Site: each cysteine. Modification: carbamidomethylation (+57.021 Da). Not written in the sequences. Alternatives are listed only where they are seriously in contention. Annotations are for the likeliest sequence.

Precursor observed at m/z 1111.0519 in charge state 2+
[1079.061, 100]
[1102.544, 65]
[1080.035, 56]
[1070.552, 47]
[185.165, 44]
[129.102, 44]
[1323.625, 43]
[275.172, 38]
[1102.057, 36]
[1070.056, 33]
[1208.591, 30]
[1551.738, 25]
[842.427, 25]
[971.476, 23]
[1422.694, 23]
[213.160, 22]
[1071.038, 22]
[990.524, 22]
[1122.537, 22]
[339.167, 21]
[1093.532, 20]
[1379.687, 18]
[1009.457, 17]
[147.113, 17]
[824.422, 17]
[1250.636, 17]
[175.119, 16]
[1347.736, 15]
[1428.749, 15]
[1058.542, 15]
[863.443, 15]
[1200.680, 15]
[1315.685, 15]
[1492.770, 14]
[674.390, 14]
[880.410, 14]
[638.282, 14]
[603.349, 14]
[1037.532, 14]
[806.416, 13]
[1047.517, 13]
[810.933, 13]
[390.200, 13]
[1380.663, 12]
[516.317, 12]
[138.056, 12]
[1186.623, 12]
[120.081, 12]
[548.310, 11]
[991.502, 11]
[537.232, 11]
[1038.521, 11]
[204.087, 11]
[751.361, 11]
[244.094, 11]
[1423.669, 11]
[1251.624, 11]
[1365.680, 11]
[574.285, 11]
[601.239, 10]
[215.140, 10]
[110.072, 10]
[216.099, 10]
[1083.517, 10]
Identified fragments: y1 = 147.113, y3 = 275.172, y4 = 390.200, y5 = 537.232, y6 = 638.282, y7 = 751.361, y8 = 880.410, y9 = 1009.457, y10 = 1122.537, y11 = 1250.636, y12 = 1379.687, y13 = 1492.770, y14++ = 810.933, b5 = 601.239, b7 = 842.427, b8 = 971.476, y1-H2O = 129.102, y6-CH4SO = 574.285, y10-CH4SO = 1058.542, y12-CH4SO = 1315.685, y18-H2O++ = 1037.532, b3-H2O = 339.167, b7-H2O = 824.422, a2 = 215.140, prec-H2O++ = 1102.057, prec-NH3++ = 1102.544, int DGA = 244.094
Candidates, best first:
  ELNEDKLEKLEELTM[Oxidation]DGAK [99%]
Calculated mass: 2220.0831 Da
Explained intensity: 40%
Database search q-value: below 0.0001
Source protein: Nucleolar protein 56 (NOP56, O00567)
Order taken from the database: E1-D5, G17-A18

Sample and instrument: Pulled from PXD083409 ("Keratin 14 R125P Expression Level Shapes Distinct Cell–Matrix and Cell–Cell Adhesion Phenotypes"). Sample species: Homo sapiens. Cells grown 72 h, crosslinked with DTBP, lysed in RIPA, cell bodies washed off, adhesion complexes scraped, acetone-precipitated, in-gel trypsin digested; nanoLC-MS/MS (UltiMate 3000, Q Exactive HF, 60 min gradient), Mascot/Scaffold spectral counting. The sample: material: integrin adhesion complexes from keratinocytes; time: 72 h culture; extract: DTBP-crosslinked integrin adhesion complex isolation, in-gel trypsin digestion. Protein digestion was performed with trypsin. Data acquired on Q Exactive HF.